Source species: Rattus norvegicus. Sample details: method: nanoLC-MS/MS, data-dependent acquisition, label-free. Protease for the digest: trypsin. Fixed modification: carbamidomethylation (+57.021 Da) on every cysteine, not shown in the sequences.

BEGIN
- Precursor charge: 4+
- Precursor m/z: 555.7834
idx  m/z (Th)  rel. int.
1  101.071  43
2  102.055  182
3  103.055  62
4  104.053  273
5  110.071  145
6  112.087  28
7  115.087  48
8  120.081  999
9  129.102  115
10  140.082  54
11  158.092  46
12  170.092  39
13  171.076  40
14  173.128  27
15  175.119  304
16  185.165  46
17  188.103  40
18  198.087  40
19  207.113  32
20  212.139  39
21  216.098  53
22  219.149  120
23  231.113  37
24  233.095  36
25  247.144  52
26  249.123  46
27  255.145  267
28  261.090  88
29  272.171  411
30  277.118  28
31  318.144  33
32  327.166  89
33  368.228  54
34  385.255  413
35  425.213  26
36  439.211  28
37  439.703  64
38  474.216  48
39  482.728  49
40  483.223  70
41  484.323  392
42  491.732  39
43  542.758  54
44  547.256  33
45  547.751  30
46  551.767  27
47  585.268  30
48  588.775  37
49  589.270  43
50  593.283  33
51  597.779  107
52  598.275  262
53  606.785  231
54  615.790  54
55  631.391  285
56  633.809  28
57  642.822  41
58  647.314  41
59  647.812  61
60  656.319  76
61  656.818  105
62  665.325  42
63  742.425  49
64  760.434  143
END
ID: QSGVKEEHSFTVMEFVLPR
Probability: 0.99
Alternatives: nothing close
Modified residues: none; Chemical formula: C99H154N26O30S; Calculated mass: 2219.1045 Da; Matched intensity: 78%; Bond coverage: 10 of 18; Measured neutral mass: 2219.104 Da
Identified fragments:
- a1, 101.071
- imm(E), 102.055
- imm(M), 104.053
- imm(H), 110.071
- imm(R-NH3), 112.087
- imm(F), 120.081
- y1-NH3, 158.092
- y1, 175.119
- a2, 188.103
- b2-H2O, 198.087
- b2, 216.098
- FV-CO internal, 219.149
- FT-H2O internal, 231.113
- ME-CO internal, 233.095
- FV internal, 247.144
- FT internal, 249.123
- y2-NH3, 255.145
- ME internal, 261.090
- y2, 272.171
- EF internal, 277.118
- y3-NH3, 368.228
- y3, 385.255
- b8-H2O²⁺, 439.211
- b8-NH3²⁺, 439.703
- b9-H2O²⁺, 482.728
- b9-NH3²⁺, 483.223
- y4, 484.323
- b9²⁺, 491.732
- b11-H2O²⁺, 606.785
- b11²⁺, 615.790
- y5, 631.391
- b12-H2O²⁺, 656.319
- b12-H2O²⁺+i, 656.818
- b12²⁺, 665.325
- y6-H2O, 742.425
- y6, 760.434